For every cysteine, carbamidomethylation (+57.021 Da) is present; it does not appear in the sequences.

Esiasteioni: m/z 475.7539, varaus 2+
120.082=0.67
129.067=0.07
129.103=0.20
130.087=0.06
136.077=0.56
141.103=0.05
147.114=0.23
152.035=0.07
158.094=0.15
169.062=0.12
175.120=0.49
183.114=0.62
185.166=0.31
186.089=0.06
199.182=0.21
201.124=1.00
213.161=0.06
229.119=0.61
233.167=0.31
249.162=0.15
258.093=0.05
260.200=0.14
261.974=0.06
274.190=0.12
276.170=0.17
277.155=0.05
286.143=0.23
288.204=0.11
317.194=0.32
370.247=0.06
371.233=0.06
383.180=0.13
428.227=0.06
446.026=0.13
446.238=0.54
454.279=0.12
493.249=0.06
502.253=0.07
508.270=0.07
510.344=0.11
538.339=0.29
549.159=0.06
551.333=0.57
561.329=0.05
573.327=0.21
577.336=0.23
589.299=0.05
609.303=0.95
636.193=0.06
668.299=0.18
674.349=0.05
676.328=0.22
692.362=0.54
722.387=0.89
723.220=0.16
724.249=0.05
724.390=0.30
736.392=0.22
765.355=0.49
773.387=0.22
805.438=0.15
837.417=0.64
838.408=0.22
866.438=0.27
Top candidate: LDLYEAAR [0.99]
Mods: none
Molecular formula: C42H67N11O14
Mass error: +6.7 ppm
Matched intensity: 39%
Order not fixed by the main ion series: none
Assigned peaks:
120.082=0.67 <?>
129.067=0.07 <?>
129.103=0.20 <?>
130.087=0.06 <?>
136.077=0.56 <imm. Y>
141.103=0.05 <?>
147.114=0.23 <?>
152.035=0.07 <?>
158.094=0.15 <y1-17>
169.062=0.12 <?>
175.120=0.49 <y1>
183.114=0.62 <?>
185.166=0.31 <?>
186.089=0.06 <?>
199.182=0.21 <?>
201.124=1.00 <a2>
213.161=0.06 <?>
229.119=0.61 <b2>
233.167=0.31 <?>
249.162=0.15 <?>
258.093=0.05 <?>
260.200=0.14 <?>
261.974=0.06 <?>
274.190=0.12 <?>
276.170=0.17 <?>
277.155=0.05 <?>
286.143=0.23 <?>
288.204=0.11 <?>
317.194=0.32 <y3>
370.247=0.06 <?>
371.233=0.06 <?>
383.180=0.13 <?>
428.227=0.06 <y4-18>
446.026=0.13 <?>
446.238=0.54 <y4>
454.279=0.12 <?>
493.249=0.06 <?>
502.253=0.07 <?>
508.270=0.07 <?>
510.344=0.11 <?>
538.339=0.29 <?>
549.159=0.06 <?>
551.333=0.57 <?>
561.329=0.05 <?>
573.327=0.21 <?>
577.336=0.23 <?>
589.299=0.05 <?>
609.303=0.95 <y5>
636.193=0.06 <?>
668.299=0.18 <?>
674.349=0.05 <?>
676.328=0.22 <?>
692.362=0.54 <?>
722.387=0.89 <y6>
723.220=0.16 <?>
724.249=0.05 <?>
724.390=0.30 <?>
736.392=0.22 <?>
765.355=0.49 <?>
773.387=0.22 <?>
805.438=0.15 <?>
837.417=0.64 <y7>
838.408=0.22 <?>
866.438=0.27 <?>

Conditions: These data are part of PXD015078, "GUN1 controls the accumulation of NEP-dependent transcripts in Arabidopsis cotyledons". Sample: Arabidopsis thaliana. Soluble protein extracts from 6-day-old seedlings grown on plates with or without the plastid translation inhibitor lincomycin were analysed by DDA proteomics to find chloroplast transit peptide fragments. Wild type and gun1 mutants were compared; the runs here are wild type (Col-0) only. Enzyme: trypsin. Note that the instrument was Q Exactive.